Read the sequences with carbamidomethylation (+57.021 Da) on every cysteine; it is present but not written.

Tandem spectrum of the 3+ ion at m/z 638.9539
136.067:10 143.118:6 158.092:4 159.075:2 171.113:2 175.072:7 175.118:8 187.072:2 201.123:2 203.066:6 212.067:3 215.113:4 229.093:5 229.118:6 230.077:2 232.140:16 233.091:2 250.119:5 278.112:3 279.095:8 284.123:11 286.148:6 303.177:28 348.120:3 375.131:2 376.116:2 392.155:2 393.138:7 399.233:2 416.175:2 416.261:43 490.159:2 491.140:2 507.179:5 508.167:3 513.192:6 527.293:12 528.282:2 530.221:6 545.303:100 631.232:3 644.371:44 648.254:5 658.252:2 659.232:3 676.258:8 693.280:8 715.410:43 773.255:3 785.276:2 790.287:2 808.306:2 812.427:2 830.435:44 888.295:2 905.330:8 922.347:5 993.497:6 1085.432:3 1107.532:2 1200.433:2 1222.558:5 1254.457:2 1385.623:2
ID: DSVNNYDNYDAVELAGR (prob. 0.99)
PTMs: none
Elemental formula: C80H119N23O32
Explained intensity: 92%
Cleavages seen: 14 of 16
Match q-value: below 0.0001
Source protein: Clathrin heavy chain (SMACR_05963, A0A8S8ZQY1)
Residues: 1490-1506
Organism: Sordaria macrospora
Fragment matches:
* 143.118 = internal AV-28
* 158.092 = y1-17
* 159.075 = internal DA-28
* 171.113 = internal AV
* 175.072 = a2
* 175.118 = y1
* 187.072 = internal DA
* 201.123 = internal VE-28
* 203.066 = b2
* 215.113 = y2-17
* 229.093 = internal NN
* 229.118 = internal VE
* 230.077 = internal DN
* 232.140 = y2
* 250.119 = internal NY-28
* 278.112 = internal NY
* 279.095 = internal YD
* 284.123 = b3-18
* 286.148 = y3-17
* 303.177 = y3
* 392.155 = internal NNY
* 393.138 = internal NYD
* 399.233 = y4-17
* 416.175 = b4
* 416.261 = y4
* 507.179 = internal NNYD
* 508.167 = internal DNYD
* 513.192 = b5-17
* 527.293 = y5-18
* 528.282 = y5-17
* 530.221 = b5
* 545.303 = y5
* 644.371 = y6
* 676.258 = b6-17
* 693.280 = b6
* 715.410 = y7
* 790.287 = b7-18
* 808.306 = b7
* 812.427 = y8-18
* 830.435 = y8
* 905.330 = b8-17
* 922.347 = b8
* 993.497 = y9
* 1085.432 = b9
* 1107.532 = y10
* 1200.433 = b10
* 1222.558 = y11
* 1254.457 = b11-17
* 1385.623 = y12

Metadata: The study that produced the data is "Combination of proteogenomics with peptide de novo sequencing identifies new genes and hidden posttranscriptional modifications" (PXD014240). Source organism: Sordaria macrospora. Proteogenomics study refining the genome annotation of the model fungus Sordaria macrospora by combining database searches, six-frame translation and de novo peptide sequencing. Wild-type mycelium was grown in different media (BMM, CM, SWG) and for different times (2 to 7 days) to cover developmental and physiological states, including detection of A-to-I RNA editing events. Sample details: strain: R19027 (wild type); genotype: wild type; genome: PRJNA391581; material: mycelium; time: 7 days; medium: BMM liquid medium; method: trypsin digestion, pH 8. The proteins were cleaved with trypsin.